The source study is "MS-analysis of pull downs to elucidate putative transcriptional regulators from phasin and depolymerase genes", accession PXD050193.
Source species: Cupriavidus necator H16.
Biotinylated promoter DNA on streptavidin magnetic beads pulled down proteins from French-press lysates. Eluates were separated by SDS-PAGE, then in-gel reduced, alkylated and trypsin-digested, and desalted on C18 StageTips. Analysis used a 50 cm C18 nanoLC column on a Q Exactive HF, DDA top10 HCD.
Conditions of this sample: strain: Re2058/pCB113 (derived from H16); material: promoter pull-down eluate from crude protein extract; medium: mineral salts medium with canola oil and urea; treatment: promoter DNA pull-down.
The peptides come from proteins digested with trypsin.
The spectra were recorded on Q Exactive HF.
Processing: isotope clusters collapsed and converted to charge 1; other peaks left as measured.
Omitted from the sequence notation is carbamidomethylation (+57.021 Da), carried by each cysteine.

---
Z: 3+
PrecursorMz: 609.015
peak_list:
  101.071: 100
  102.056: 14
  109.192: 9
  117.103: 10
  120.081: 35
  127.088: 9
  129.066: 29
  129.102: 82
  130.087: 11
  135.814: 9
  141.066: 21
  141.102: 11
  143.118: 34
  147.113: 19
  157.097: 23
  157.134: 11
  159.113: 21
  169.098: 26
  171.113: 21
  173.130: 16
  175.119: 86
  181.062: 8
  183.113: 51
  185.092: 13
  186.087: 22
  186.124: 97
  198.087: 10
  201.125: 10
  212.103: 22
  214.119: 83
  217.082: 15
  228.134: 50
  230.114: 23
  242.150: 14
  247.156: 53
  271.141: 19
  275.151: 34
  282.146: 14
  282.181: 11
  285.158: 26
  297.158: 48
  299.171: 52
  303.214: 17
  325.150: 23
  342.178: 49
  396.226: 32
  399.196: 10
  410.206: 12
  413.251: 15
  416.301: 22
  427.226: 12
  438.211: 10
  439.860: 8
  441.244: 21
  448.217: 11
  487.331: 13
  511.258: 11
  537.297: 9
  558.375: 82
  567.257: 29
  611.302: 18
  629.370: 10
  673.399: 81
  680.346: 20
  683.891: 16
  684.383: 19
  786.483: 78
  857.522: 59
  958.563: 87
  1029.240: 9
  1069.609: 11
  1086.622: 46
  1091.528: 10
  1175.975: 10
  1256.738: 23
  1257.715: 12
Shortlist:
1. AGVNVQGLQTALDAAIKR | 99%
Formula: C78H137N25O25
Cleavages seen: 15 of 17
From protein: Chaperone protein ClpB (clpB1, Q0K9H5)
Residues: 53-70
Precursor neutral mass: 1824.023 Da
Order taken from the database: A1-G2, G7-L8
Peak assignments: 101.071 = a2+ | 129.066 = b2+ | 129.102 = internal-GV-CO | 143.118 = internal-GL-CO | 157.097 = internal-GV | 171.113 = internal-GL | 175.119 = y1+ | 186.087 = internal-QG | 186.124 = internal-VN-CO | 212.103 = internal-QT-H2O | 214.119 = internal-VN | 228.134 = b3+ | 230.114 = internal-QT | 242.150 = internal-LQ | 271.141 = internal-GVN | 285.158 = internal-VQG | 299.171 = internal-QGL | 303.214 = y2+ | 325.150 = b4-NH3+ | 342.178 = b4+ | 399.196 = internal-NVQG | 413.251 = a5+ | 416.301 = y3+ | 441.244 = b5+ | 487.331 = y4+ | 558.375 = y5+ | 673.399 = y6+ | 683.891 = y13-H2O++ | 684.383 = y13-NH3++ | 786.483 = y7+ | 857.522 = y8+ | 958.563 = y9+ | 1069.609 = y10-NH3+ | 1086.622 = y10+ | 1256.738 = y12+